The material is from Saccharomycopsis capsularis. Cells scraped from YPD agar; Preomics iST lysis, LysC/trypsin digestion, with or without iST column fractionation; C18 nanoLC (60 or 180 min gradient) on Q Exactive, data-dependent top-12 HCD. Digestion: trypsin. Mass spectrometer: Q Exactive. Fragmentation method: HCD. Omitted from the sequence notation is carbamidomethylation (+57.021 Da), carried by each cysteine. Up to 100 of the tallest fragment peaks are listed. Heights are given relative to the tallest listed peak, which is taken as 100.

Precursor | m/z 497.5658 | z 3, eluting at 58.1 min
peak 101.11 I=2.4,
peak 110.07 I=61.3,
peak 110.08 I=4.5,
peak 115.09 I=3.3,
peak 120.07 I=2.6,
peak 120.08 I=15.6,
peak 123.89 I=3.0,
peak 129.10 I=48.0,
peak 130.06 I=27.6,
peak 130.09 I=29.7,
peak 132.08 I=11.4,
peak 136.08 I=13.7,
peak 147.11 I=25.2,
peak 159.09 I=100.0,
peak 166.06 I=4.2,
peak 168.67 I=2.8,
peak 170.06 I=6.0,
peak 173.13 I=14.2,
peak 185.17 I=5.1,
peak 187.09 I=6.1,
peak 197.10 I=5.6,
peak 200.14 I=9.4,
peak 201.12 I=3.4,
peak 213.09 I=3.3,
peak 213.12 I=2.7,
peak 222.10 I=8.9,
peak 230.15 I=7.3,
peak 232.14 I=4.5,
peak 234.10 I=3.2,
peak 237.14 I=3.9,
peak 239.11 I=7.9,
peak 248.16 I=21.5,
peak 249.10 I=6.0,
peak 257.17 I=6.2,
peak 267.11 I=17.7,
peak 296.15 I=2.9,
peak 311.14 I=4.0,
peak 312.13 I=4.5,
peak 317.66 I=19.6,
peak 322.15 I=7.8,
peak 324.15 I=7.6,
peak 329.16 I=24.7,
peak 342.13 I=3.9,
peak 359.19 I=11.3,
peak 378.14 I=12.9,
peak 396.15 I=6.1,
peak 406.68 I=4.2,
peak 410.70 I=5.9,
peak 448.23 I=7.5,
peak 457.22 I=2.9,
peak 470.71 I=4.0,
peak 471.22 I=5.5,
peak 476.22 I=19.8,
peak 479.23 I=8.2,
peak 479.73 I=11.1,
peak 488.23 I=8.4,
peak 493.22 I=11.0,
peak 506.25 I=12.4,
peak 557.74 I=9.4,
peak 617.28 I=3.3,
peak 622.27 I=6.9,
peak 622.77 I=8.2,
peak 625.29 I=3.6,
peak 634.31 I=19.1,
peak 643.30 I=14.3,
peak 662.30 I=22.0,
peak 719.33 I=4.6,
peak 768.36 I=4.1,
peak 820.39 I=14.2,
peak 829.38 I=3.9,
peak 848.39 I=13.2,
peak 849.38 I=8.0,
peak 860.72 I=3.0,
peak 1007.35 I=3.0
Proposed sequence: GRDFWWHEETK (99%)
Modified residues: none
Formula: C69H91N19O19
Calculated monoisotopic mass: 1489.6739 Da
Mass error: +1.1 ppm
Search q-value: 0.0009
From protein: Acetyl-coenzyme A synthetase (DASC09_024030, A0AAV5QJX0)
Protein positions: 246-256
Neutral mass: 1489.676 Da
Cleavage: one end was not made by the enzyme
Interpreted peaks: 147.11 (y1), 248.16 (y2), 506.25 (y4), 643.30 (y5), 322.15 (y5²⁺), 829.38 (y6), 329.16 (b3), 476.22 (b4), 662.30 (b5), 848.39 (b6), 493.22 (b7²⁺), 557.74 (b8²⁺), 622.27 (b9²⁺), 129.10 (y1-H2O), 130.09 (y1-NH3), 230.15 (y2-H2O), 359.19 (y3-H2O), 488.23 (y4-H2O), 625.29 (y5-H2O), 406.68 (y6-NH3²⁺), 197.10 (b2-NH3), 311.14 (b3-H2O), 312.13 (b3-NH3), 448.23 (a4), 634.31 (a5), 820.39 (a6), 239.11 (internal HE-CO), 249.10 (internal HE-H2O), 267.11 (internal HE), 296.15 (internal WH-CO), 324.15 (internal WH), 378.14 (internal HEE-H2O), 396.15 (internal HEE), 101.11 (Imm-K), 110.07 (Imm-H), 120.08 (Imm-F), 159.09 (Imm-W), 622.77 (b9²⁺ 13C)